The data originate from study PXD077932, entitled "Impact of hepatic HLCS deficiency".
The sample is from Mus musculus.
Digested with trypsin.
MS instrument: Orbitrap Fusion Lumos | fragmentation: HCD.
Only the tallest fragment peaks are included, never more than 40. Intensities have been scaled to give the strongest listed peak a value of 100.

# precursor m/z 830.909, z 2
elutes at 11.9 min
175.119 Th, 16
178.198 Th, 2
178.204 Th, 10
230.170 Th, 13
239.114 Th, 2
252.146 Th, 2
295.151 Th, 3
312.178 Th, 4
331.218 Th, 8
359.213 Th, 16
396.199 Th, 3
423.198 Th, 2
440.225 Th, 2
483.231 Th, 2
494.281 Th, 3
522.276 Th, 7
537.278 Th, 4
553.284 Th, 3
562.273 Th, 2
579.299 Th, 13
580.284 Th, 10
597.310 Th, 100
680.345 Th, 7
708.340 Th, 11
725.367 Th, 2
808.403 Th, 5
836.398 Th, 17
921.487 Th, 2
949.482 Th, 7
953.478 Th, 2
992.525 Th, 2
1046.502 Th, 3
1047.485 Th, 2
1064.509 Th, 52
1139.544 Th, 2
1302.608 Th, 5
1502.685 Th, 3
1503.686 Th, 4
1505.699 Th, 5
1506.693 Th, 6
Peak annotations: {"175.12": "y1+", "230.17": "intact tag", "239.11": "internal-TH", "295.15": "y2-NH3+", "312.18": "y2+", "331.22": "a1+", "359.21": "b1+", "396.20": "y3-NH3+", "423.20": "internal-PSTH", "483.23": "y4-NH3+", "494.28": "a2+", "522.28": "b2+", "579.30": "b3+", "580.28": "y5-NH3+", "597.31": "y5+", "680.35": "a4+", "708.34": "b4+", "808.40": "a5+", "836.40": "b5+", "921.49": "a6+", "949.48": "b6+", "953.48": "y8+", "1046.50": "b7-H2O+", "1047.49": "b7-NH3+", "1064.51": "b7+", "1139.54": "y10+", "1302.61": "y11+"}
First choice: (+229.16)-EYGEQIDPSTHR [confident, 99%]
Formula: C68[13C]4H110N19[15N]O25; Monoisotopic mass: 1659.8056 Da; Intensity explained: 87%; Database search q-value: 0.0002; Protein match: Protein canopy homolog 2 (Cnpy2, Q9QXT0); Residues: 91-102; Measured neutral mass: 1659.803 Da